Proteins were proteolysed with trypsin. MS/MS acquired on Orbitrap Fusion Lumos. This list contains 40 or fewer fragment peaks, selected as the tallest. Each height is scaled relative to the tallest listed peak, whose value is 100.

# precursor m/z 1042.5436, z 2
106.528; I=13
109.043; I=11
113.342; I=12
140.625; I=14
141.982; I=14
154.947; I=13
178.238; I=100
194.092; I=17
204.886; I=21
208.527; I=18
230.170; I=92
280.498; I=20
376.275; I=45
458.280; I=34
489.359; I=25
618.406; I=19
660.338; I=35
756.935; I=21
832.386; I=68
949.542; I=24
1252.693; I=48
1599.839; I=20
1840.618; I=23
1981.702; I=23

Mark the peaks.
y1 = 376.275, y2 = 489.359, y3 = 618.406, y6 = 949.542, y9 = 1252.693, b2 = 458.280, b4 = 660.338, b6 = 832.386, intact tag = 230.170

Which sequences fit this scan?
[TMT6plex]-IDSDGDGFVTTEELK[TMT6plex]
Confidence: 0.99